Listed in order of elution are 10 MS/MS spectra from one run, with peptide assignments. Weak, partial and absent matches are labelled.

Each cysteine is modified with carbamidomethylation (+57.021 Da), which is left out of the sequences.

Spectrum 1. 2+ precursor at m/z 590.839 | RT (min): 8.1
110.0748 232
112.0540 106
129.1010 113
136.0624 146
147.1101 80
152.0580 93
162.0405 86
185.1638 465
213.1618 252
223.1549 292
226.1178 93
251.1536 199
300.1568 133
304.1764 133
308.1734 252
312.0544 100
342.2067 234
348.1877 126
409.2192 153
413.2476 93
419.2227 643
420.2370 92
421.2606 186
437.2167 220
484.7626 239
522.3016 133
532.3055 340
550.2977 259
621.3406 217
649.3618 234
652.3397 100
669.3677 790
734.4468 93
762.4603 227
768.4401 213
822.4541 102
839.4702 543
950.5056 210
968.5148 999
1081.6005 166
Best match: VLEAVHIASNK (confidence 99%)
Modified residues: none
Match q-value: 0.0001
Ions assigned:
m/z 968.51: y9
m/z 669.37: y6
m/z 419.22: y4
m/z 839.47: y8
m/z 185.16: a2
m/z 532.31: y5
m/z 213.16: b2
m/z 308.17: int AVH
m/z 484.76: y9^2+
m/z 342.21: b3
m/z 649.36: b6
m/z 762.46: b7
m/z 437.22: int EAVH
m/z 768.44: y7
m/z 950.51: y9-18
m/z 1081.60: y10
m/z 409.22: int HIAS
m/z 300.16: int EAV
m/z 348.19: y3
m/z 129.10: y1-18
m/z 822.45: y8-17
m/z 652.34: y6-17
m/z 413.25: b4
m/z 420.24: y8^2+
m/z 147.11: y1

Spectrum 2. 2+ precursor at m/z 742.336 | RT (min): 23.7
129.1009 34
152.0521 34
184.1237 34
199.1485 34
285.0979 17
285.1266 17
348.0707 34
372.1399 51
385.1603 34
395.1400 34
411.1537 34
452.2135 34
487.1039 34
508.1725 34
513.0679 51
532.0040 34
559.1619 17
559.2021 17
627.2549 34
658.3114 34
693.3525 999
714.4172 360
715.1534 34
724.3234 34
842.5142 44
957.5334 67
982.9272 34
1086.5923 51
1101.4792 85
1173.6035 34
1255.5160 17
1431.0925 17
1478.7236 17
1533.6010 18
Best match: (ac)-S(ph)TSEDKPEIISR (confidence 80%); or (ac)-ST(ph)SEDKPEIISR (confidence 10%)
The site of the modification is ambiguous.
Ions assigned, taking the likeliest candidate:
m/z 693.35: p-98^2+
m/z 714.42: y6
m/z 957.53: y8
m/z 1086.59: y9
m/z 842.51: y7
m/z 1173.60: y10

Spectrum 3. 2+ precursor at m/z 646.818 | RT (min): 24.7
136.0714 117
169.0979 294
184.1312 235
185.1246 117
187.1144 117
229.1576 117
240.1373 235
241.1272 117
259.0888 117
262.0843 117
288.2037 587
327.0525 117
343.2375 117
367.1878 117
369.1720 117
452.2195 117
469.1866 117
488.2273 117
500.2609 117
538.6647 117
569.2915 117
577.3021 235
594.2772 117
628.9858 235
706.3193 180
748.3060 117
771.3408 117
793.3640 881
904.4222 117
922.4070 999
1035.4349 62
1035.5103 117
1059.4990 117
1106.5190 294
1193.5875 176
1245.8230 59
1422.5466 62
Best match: VSALESESSDLR (confidence 99%)
Modified residues: none
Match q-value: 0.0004
Ions assigned:
m/z 922.41: y8
m/z 793.36: y7
m/z 288.20: y2
m/z 169.10: b2-18
m/z 1106.52: y10
m/z 577.30: y5
m/z 240.14: b3-18
m/z 1193.59: y11
m/z 569.29: b6-18
m/z 1035.51: y9

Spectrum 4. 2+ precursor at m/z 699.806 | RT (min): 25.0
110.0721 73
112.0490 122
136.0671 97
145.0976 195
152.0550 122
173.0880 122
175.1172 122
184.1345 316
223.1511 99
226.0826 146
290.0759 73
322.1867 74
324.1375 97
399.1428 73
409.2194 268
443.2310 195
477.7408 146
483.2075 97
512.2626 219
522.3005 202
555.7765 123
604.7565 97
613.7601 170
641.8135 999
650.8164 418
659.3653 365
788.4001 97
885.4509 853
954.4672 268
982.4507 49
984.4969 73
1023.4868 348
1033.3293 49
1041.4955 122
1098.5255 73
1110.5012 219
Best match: TASSS(ph)PEHLSFR (confidence 99%)
Modified residues: phosphorylation on S5
Ions assigned:
m/z 885.45: y7
m/z 650.82: p-98^2+
m/z 659.37: y5
m/z 409.22: y3
m/z 954.47: y8-98
m/z 522.30: y4
m/z 145.10: a2
m/z 443.23: y7^2+
m/z 613.76: y10^2+
m/z 477.74: y8-98^2+
m/z 173.09: b2
m/z 175.12: y1
m/z 1041.50: y9-98
m/z 604.76: y10-18^2+
m/z 788.40: y6
m/z 322.19: y2
m/z 110.07: immonium H

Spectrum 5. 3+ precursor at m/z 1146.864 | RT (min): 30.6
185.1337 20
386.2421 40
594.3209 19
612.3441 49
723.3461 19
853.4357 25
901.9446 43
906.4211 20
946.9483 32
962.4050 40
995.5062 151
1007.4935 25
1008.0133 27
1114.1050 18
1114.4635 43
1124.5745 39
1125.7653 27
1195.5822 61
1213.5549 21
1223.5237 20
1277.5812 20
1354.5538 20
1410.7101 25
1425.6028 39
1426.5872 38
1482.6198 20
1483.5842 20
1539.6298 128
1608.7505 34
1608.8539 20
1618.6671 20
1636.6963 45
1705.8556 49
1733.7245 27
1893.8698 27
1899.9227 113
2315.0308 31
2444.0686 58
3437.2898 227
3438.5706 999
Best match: YLNDYESSHSTGAGGPPPPTSQAEPASQPEPAAK (confidence 90%)
Modified residues: none
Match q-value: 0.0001
Ions assigned:
m/z 3438.57: p
m/z 995.51: y10
m/z 1539.63: b15
m/z 1899.92: y19
m/z 1195.58: y12
m/z 2444.07: b24
m/z 612.34: y6
m/z 1705.86: y17
m/z 1636.70: b16
m/z 901.94: y18^2+
m/z 386.24: y4
m/z 1124.57: y11
m/z 1425.60: b13
m/z 2315.03: b23
m/z 1733.72: b17
m/z 853.44: y17^2+
m/z 1007.49: y21^2+
m/z 1410.71: y14
m/z 1618.67: b16-18
m/z 1354.55: b12
m/z 1482.62: b14
m/z 594.32: y6-18

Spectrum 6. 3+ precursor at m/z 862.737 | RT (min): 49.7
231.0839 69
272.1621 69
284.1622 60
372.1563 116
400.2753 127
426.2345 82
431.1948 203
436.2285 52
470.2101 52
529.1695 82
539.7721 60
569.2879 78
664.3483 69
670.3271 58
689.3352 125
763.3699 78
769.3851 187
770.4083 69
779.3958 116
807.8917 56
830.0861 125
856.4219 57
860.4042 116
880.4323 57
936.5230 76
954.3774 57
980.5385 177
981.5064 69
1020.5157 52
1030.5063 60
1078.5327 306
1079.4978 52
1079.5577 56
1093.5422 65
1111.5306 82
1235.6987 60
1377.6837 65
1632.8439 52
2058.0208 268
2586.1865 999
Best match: SLTM(ox)PAAVSPGT(ph)PTTPTTPTT(ph)PRK (confidence 35%); or S(ph)LTM(ox)PAAVSPGTPTTPTTPTT(ph)PRK (confidence 15%); or SLTM(ox)PAAVS(ph)PGTPTTPTTPTT(ph)PRK (confidence 15%)
The site of the modification is ambiguous.
Ions assigned, taking the likeliest candidate:
m/z 1078.53: y9
m/z 431.19: b4-18
m/z 769.39: b8-18
m/z 830.09: p-98^3+
m/z 426.23: int PAAVS
m/z 1377.68: y12
m/z 284.16: b3-18
m/z 539.77: y9^2+
m/z 670.33: b7-18
m/z 856.42: b9-18
m/z 880.43: y7
m/z 807.89: y15-98^2+
m/z 1020.52: y20-98^2+

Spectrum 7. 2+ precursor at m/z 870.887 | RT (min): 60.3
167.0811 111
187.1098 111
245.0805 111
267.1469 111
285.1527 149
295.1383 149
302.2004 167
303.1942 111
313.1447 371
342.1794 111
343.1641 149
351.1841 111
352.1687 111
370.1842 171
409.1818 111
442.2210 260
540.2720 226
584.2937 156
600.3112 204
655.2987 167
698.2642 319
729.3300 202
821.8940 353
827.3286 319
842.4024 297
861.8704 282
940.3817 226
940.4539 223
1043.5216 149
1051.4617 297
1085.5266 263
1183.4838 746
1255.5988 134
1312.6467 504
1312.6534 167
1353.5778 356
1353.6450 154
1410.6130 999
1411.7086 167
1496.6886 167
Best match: GSSVGGLDQLESAS(ph)PEK (confidence 95%)
Modified residues: phosphorylation on S14
Ions assigned:
m/z 1410.61: y13
m/z 1183.48: y10
m/z 1312.65: y13-98
m/z 313.14: b4-18
m/z 1353.58: y12
m/z 821.89: p-98^2+
m/z 698.26: y6
m/z 827.33: y7
m/z 861.87: p-18^2+
m/z 1085.53: y10-98
m/z 442.22: y4-98
m/z 540.27: b7-18
m/z 729.33: y7-98
m/z 1411.71: y14-98
m/z 655.30: b8-18
m/z 1496.69: b16-98
m/z 1255.60: y12-98

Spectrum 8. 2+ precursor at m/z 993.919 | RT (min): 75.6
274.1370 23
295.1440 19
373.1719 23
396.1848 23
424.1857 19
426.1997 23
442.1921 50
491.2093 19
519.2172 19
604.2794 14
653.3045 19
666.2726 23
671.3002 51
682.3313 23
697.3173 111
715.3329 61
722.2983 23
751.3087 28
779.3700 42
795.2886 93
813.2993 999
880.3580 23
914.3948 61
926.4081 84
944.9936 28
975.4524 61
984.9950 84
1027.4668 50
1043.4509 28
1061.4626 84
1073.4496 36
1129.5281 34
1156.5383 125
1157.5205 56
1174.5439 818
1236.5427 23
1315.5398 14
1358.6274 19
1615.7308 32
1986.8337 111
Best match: FFTPEEYFIPSSTS(ph)PGT (confidence 65%); or FFTPEEYFIPSS(ph)TSPGT (confidence 15%); or FFTPEEYFIPSST(ph)SPGT (confidence 15%)
The site of the modification is ambiguous.
Ions assigned, taking the likeliest candidate:
m/z 813.30: y8
m/z 1174.54: b9
m/z 1156.54: b9-18
m/z 1986.83: p
m/z 795.29: y8-18
m/z 1061.46: b8
m/z 715.33: y8-98
m/z 914.39: b7
m/z 1073.45: y10
m/z 1615.73: b14-98
m/z 1043.45: b8-18
m/z 274.14: y3
m/z 373.17: int PSST
m/z 396.18: b3
m/z 666.27: int PEEYF
m/z 295.14: b2
m/z 1358.63: b11
m/z 604.28: b5-18

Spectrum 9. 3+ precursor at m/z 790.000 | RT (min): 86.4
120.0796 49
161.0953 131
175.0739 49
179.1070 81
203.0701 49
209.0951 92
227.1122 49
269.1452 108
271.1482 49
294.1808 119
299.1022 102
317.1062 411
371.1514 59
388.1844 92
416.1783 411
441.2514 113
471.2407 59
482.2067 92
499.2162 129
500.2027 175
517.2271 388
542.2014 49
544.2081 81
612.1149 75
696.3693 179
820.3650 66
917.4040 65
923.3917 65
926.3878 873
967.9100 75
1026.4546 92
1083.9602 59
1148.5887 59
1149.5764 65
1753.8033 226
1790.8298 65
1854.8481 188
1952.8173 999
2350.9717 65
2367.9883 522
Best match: DSNVTPDDDVSGM(ox)RS(ph)PSAFFK (confidence 70%); or DSNVTPDDDVS(ph)GM(ox)RSPSAFFK (confidence 20%)
The site of the modification is ambiguous.
Ions assigned, taking the likeliest candidate:
m/z 1952.82: y17
m/z 926.39: y16^2+
m/z 2367.99: p
m/z 317.11: b3
m/z 416.18: b4
m/z 517.23: b5
m/z 1753.80: y16-98
m/z 1854.85: y17-98
m/z 696.37: y6
m/z 500.20: b5-17
m/z 499.22: b5-18
m/z 294.18: y2
m/z 441.25: y3
m/z 299.10: b3-18
m/z 388.18: a4
m/z 1026.45: y18^2+
m/z 967.91: y17-18^2+
m/z 203.07: b2
m/z 120.08: immonium F
m/z 175.07: a2

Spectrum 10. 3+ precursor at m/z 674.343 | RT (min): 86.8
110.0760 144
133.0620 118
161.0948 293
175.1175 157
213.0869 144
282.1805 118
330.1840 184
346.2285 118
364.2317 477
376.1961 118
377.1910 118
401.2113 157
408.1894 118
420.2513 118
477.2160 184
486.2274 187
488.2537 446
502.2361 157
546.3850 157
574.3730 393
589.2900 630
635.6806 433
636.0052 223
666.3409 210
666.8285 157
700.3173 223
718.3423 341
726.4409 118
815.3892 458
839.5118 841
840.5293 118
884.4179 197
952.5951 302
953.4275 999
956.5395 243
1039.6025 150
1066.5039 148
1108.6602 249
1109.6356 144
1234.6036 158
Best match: LIHPLPPALSS(ph)PETSPER (confidence 90%); or LIHPLPPALS(ph)SPETSPER (confidence 10%)
The site of the modification is ambiguous.
Modified residues: phosphorylation on S11
Ions assigned, taking the likeliest candidate:
m/z 839.51: b8
m/z 589.29: y5
m/z 364.23: b3
m/z 815.39: y7
m/z 488.25: y4
m/z 574.37: b5
m/z 718.34: y6
m/z 952.60: b9
m/z 1108.66: b11-98
m/z 700.32: y6-18
m/z 884.42: y8-98
m/z 486.23: y9-98^2+
m/z 175.12: y1
m/z 401.21: y3
m/z 282.18: int PAL
m/z 346.23: b3-18

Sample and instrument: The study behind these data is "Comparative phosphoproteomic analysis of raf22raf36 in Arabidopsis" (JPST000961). The specimen is from Arabidopsis thaliana. The study examines how the Raf-like kinases Raf36 and Raf22, which act downstream of SnRK2 kinases, shape abscisic acid (ABA) signalling in Arabidopsis. Phosphoproteomes of wild-type and raf22raf36-1 double mutant plants were compared to find proteins phosphorylated downstream of these kinases. Enzymatic digestion was performed using trypsin. Source instrument: TripleTOF 5600.